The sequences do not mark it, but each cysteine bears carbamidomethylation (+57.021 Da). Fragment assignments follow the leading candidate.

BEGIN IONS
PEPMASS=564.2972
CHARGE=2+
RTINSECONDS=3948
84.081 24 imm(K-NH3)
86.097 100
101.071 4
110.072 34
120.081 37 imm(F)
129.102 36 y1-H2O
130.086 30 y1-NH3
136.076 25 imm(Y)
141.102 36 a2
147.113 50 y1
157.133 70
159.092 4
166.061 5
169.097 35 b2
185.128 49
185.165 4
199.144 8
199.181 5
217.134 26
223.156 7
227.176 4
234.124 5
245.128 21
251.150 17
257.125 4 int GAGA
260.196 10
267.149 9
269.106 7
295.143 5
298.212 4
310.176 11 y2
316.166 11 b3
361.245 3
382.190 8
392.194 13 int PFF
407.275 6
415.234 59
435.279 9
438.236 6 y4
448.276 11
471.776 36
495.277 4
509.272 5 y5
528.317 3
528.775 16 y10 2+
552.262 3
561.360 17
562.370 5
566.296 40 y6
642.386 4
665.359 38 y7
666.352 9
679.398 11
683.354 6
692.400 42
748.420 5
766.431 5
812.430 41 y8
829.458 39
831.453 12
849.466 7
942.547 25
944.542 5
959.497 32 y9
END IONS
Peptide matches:
#1 APFFVGAGAYK (prob. 99%)
Monoisotopic mass: 1126.5811 Da | Error: -1.1 ppm | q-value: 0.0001 | Precursor neutral mass: 1126.580 Da | Residues whose order the peaks leave open: G8-A9
Looks chimeric with: AILHMLSTLK [z=2] - b2 185.13 | y2 260.20 | b3 298.21 | y3 361.25 | y4 448.28 | y5 561.36 | b6 679.40 | y6 692.40 | b7 766.43 | y7 829.46 | y8 942.55

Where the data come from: Species: Methylocystis hydrogenophila. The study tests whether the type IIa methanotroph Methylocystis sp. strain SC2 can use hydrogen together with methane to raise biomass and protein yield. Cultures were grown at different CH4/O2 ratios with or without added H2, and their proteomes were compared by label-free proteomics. The sample: strain: SC2; material: cells. Proteolytic enzyme: trypsin. Instrument | Q Exactive.